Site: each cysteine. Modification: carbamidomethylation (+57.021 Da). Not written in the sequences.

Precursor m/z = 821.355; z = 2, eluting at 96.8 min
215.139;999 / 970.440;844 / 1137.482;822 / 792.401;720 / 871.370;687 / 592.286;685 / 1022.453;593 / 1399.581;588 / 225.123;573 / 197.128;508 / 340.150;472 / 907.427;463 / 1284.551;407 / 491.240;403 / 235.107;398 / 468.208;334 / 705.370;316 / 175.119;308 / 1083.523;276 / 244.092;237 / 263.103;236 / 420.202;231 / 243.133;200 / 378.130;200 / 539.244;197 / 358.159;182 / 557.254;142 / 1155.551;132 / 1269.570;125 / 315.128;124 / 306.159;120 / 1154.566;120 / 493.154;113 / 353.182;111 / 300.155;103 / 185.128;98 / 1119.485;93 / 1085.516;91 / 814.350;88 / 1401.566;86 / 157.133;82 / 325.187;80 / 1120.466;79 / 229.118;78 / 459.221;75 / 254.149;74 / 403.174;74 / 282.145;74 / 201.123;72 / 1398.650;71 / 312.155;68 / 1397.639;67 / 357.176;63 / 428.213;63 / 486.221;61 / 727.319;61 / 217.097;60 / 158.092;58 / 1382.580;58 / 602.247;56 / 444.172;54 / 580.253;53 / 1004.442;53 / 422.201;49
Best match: ELDFDDDSLTANMR
Estimated probability: 99%
Alternative assignments: nothing close
Formula: C67H104N18O28S | Bonds covered: 12 of 13 | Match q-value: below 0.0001 | Measured neutral mass: 1640.695 Da | Residues whose order the peaks leave open: E1-L2
Peak assignments:
215.139;999 "a2" / 970.440;844 "n/a" / 1137.482;822 "y10" / 792.401;720 "y7" / 871.370;687 "n/a" / 592.286;685 "y5" / 1022.453;593 "y9" / 1399.581;588 "y12" / 225.123;573 "b2-H2O" / 197.128;508 "n/a" / 340.150;472 "b3-H2O" / 907.427;463 "y8" / 1284.551;407 "y11" / 491.240;403 "y4" / 235.107;398 "int(DF-CO)" / 468.208;334 "n/a" / 705.370;316 "y6" / 175.119;308 "y1" / 1083.523;276 "n/a" / 244.092;237 "n/a" / 263.103;236 "int(DF)" / 420.202;231 "y3" / 243.133;200 "b2" / 378.130;200 "int(DFD)" / 539.244;197 "n/a" / 358.159;182 "b3" / 557.254;142 "n/a" / 1155.551;132 "n/a" / 1269.570;125 "n/a" / 315.128;124 "n/a" / 306.159;120 "y2" / 1154.566;120 "n/a" / 493.154;113 "int(DFDD)" / 353.182;111 "n/a" / 300.155;103 "n/a" / 185.128;98 "n/a" / 1119.485;93 "n/a" / 1085.516;91 "n/a" / 814.350;88 "n/a" / 1401.566;86 "n/a" / 157.133;82 "n/a" / 325.187;80 "n/a" / 1120.466;79 "n/a" / 229.118;78 "int(LD)" / 459.221;75 "n/a" / 254.149;74 "n/a" / 403.174;74 "y3-NH3" / 282.145;74 "n/a" / 201.123;72 "int(SL)" / 1398.650;71 "n/a" / 312.155;68 "n/a" / 1397.639;67 "n/a" / 357.176;63 "n/a" / 428.213;63 "n/a" / 486.221;61 "n/a" / 727.319;61 "n/a" / 217.097;60 "n/a" / 158.092;58 "y1-NH3" / 1382.580;58 "n/a" / 602.247;56 "b5-H2O" / 444.172;54 "n/a" / 580.253;53 "n/a" / 1004.442;53 "y9-H2O" / 422.201;49 "n/a"
Likely co-fragmented peptide: ELGADAIVGSFCGTSR/2 at m/z 820.39, with b3 = 300.155; b5 = 486.221; b6 = 557.254; y5 = 580.253; y6 = 727.319; y7 = 814.350; y8 = 871.370; y9 = 970.440; y10 = 1083.523; y11 = 1154.566; y14 = 1397.639

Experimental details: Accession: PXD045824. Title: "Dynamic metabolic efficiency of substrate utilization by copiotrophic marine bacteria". Organisms in this study: Alteromonas macleodii and Ruegeria pomeroyi DSS-3. The sample: strain: DSS-3; material: cells; medium: acetate. The digestion used trypsin. Data were collected on Orbitrap Fusion.